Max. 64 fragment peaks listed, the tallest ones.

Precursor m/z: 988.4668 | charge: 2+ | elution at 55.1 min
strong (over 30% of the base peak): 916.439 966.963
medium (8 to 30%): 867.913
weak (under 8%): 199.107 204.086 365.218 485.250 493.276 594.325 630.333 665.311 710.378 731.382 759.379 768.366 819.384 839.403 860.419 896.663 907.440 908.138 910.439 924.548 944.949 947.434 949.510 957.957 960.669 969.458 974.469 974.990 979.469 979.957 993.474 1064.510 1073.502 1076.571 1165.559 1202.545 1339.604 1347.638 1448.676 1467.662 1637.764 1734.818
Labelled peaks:
- 485.250: y3
- 768.366: y6
- 839.403: y7
- 910.439: y8
- 1073.502: y9
- 1202.545: y10
- 1339.604: y11
- 1467.662: y12
- 1637.764: y14
- 819.384: y14²⁺
- 1734.818: y15
- 867.913: y15²⁺
- 916.439: y16²⁺
- 907.440: y16-H2O²⁺
- 979.469: parent-H2O²⁺
- 979.957: parent-NH3²⁺
- 365.218: int PPGL
- 493.276: int PPGLQ
- 630.333: int PPGLQH
Sequence: (carb)-TPPGLQHEYAAPADYFR
Confidence in the match: very strong, 99%
Modifications: carbamylation on the N-terminus
Theoretical neutral mass: 1974.9224 Da
Precursor mass error: -1.7 ppm
Cleavages seen: 11 of 16
Protein match: Nucleoporin p58/p45 (NUP58, Q9BVL2)
Location: 331-347
Organism: Homo sapiens
Observed mass: 1974.919 Da

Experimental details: Sample origin: Homo sapiens. Recorded for this sample: strain: BT-474; material: cultured breast cancer cells; extract: full proteome, hydrophilic strong anion exchange fractionation; fraction: 17. enzyme=trypsin. Precursors were fragmented using HCD.